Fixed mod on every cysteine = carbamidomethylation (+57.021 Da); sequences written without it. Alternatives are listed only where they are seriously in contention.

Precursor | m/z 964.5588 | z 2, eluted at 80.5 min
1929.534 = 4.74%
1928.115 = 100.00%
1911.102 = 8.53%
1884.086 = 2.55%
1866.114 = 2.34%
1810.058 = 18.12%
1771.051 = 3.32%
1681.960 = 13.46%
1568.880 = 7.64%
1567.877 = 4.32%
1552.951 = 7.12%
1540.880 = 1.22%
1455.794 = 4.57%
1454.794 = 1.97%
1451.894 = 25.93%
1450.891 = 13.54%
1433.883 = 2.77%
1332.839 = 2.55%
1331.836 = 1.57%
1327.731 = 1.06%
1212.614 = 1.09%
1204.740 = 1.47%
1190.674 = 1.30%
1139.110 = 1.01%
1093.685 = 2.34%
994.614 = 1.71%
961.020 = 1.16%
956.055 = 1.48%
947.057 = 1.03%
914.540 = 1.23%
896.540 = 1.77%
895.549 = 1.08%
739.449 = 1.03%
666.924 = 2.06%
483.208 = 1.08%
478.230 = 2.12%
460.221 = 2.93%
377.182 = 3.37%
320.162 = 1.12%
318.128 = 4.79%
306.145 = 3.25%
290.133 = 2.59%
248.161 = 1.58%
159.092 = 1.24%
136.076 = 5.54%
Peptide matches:
#1 SAFATPFLVVRHQLLKT | 99%
PTMs: none; Formula: C91H146N24O22; Theoretical neutral mass: 1927.1044 Da; Error: -0.7 ppm; Bond coverage: 10 of 16; Protein match: Cytochrome c oxidase subunit 7C, mitochondrial (COX7C, P15954); Position in protein: 47-63; Observed mass: 1927.103 Da; Stretches of unproven order: S1-F3, P6-L8, H12-Q13, K16-T17
Peak annotations:
1928.12 → prec
1450.89 → y12
1568.88 → b14 isotope
1567.88 → b14
377.18 → b4
306.15 → b3
460.22 → b5-H2O
1093.69 → y9
478.23 → b5
1454.79 → b13
994.61 → y8
248.16 → y2
956.06 → prec-NH3 2+
895.55 → y7
739.45 → y6

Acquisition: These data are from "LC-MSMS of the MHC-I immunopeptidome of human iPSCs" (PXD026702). Taxon: Homo sapiens. Digestion protocol: none (no protease). The data come from Q Exactive HF.